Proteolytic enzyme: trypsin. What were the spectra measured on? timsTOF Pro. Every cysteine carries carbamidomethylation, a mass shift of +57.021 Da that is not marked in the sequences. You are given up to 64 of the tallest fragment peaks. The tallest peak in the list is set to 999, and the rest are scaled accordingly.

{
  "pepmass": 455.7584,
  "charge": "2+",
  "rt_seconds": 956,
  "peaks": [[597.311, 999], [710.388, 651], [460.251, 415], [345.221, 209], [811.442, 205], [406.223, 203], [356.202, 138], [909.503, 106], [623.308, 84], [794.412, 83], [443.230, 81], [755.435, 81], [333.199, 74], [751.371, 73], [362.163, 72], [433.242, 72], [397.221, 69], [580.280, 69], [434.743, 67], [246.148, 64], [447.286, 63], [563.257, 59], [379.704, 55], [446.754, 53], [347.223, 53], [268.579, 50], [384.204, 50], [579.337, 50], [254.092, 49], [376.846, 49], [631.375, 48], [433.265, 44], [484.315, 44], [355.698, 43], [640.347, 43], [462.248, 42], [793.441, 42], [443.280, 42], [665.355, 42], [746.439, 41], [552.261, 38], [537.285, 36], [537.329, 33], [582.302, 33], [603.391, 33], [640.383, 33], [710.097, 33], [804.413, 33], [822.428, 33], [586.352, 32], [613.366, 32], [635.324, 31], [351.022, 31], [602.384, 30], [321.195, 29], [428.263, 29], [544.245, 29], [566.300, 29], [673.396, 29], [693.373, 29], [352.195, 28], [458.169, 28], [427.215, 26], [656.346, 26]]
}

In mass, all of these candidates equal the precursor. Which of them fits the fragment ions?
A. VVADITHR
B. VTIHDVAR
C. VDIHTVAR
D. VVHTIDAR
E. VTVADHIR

The answer is B. Tally of matched b and y ions: 2 for A, 9 for B, 5 for C, 3 for D and 5 for E.

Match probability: 0.99
Labelled peaks:
| m/z | ion |
|---|---|
| 345.22 | y3 |
| 352.20 | internal-TIH |
| 355.70 | y6^2 |
| 397.22 | y7-H2O^2 |
| 406.22 | y7^2 |
| 443.23 | y4-NH3 |
| 446.75 | prec-H2O^2 |
| 460.25 | y4 |
| 566.30 | b5 |
| 580.28 | y5-NH3 |
| 597.31 | y5 |
| 665.36 | b6 |
| 693.37 | y6-NH3 |
| 710.39 | y6 |
| 793.44 | y7-H2O |
| 794.41 | y7-NH3 |
| 811.44 | y7 |